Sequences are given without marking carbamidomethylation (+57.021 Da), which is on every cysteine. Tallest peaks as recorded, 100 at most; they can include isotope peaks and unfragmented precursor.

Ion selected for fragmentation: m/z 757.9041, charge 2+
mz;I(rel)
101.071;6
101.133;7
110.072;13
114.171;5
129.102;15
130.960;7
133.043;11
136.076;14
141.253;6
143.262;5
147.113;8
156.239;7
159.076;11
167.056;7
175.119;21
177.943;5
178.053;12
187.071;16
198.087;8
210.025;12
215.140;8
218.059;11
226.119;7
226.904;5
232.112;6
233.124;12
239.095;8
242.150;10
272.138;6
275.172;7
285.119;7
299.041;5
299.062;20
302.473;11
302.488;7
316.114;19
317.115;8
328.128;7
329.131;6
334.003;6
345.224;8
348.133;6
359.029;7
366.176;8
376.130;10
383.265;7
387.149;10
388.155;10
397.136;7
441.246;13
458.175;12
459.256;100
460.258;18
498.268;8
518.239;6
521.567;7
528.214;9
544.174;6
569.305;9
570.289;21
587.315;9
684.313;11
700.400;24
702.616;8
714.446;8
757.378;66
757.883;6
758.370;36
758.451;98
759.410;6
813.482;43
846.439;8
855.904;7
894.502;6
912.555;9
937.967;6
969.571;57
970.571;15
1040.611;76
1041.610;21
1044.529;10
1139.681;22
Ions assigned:
147.113 y(1)
275.172 y(3)
459.256 y(5)
587.315 y(6)
700.400 y(7)
813.482 y(8)
912.555 y(9)
969.571 y(10)
1040.611 y(11)
1139.681 y(12)
159.076 b(2)
376.130 b(4)
129.102 y(1)-H2O
441.246 y(5)-H2O
569.305 y(6)-H2O
570.289 y(6)-NH3
198.087 b(3)-H2O
684.313 b(8)-H2O
348.133 a(4)
218.059 int(GC)
226.119 int(QP)
242.150 int(LQ)
383.265 int(GVLL)
101.071 Q immonium
133.043 C(cam) immonium
460.258 y(5) iso1
970.571 y(10) iso1
1041.610 y(11) iso1
Suggested sequence: GTGCVAGVLLQPSGAK, probability 99%
Mods: only the fixed ones
Elemental formula: C64H111N19O21S
Explained intensity: 47%
Cleavages seen: 11 of 15
Source protein: Epiplakin (EPPK1, P58107)
Residues: 1244-1259
Protein's organism: Homo sapiens
Neutral mass: 1513.794 Da

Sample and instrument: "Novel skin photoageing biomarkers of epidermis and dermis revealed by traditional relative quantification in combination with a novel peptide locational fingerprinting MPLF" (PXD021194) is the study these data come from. This one is from Homo sapiens. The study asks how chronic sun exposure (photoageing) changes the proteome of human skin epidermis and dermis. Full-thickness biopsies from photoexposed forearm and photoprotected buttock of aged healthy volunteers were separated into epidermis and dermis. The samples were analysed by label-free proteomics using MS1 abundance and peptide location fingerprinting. Conditions of this sample: material: skin epidermis. The proteins were cleaved with trypsin. MS instrument: Q Exactive | fragmentation: HCD.